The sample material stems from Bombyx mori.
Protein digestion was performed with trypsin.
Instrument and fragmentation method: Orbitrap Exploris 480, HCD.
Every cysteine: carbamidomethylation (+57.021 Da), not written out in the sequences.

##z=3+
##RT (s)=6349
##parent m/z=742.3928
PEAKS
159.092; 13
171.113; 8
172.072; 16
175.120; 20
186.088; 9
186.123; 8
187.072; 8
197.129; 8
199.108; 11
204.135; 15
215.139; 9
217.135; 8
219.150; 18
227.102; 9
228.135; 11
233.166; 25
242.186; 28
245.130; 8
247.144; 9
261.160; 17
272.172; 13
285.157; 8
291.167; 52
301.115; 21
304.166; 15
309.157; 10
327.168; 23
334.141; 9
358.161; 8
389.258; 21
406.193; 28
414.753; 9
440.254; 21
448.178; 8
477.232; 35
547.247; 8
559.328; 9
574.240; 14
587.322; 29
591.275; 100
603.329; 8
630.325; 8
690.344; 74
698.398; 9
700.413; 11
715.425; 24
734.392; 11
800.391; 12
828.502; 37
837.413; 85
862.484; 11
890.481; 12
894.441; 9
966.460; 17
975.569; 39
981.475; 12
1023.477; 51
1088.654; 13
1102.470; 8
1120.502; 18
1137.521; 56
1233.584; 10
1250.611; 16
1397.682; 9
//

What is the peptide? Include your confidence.
IKFPTQLFINGEFVNADSGK (99%)

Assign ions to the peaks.
| m/z | ion |
|---|---|
| 591.275 | y6 |
| 837.413 | y8 |
| 690.344 | y7 |
| 1137.521 | y11 |
| 291.167 | y3 |
| 1023.477 | y10 |
| 975.569 | b8 |
| 828.502 | b7 |
| 477.232 | y5 |
| 587.322 | int(PTQLF) |
| 406.193 | y4 |
| 242.186 | b2 |
| 233.166 | int(LF-CO) |
| 327.168 | int(PTQ) |
| 389.258 | b3 |
| 301.115 | int(NGE) |
| 440.254 | int(PTQL) |
| 1120.502 | y11-NH3 |
| 219.150 | int(FV-CO) |
| 966.460 | y9 |
| 261.160 | int(LF) |
| 172.072 | int(NG) |
| 1250.611 | y12 |
| 204.135 | y2 |
| 1088.654 | b9 |
| 199.108 | int(PT) |
| 228.135 | int(IN) |
| 309.157 | int(PTQ-H2O) |
| 1233.584 | y12-NH3 |
| 414.753 | b7 2+ |
| 186.088 | int(NA) |
| 334.141 | int(GEF) |
| 247.144 | int(FV) |
| 1397.682 | y13 |
| 171.113 | int(PT-CO) |
| 187.072 | int(GE) |
| 186.123 | y2-H2O |
| 285.157 | int(ING) |
| 245.130 | int(FP) |
| 217.135 | int(FP-CO) |

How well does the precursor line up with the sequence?
The m/z calculates to 742.3915, so the error is +1.7 ppm.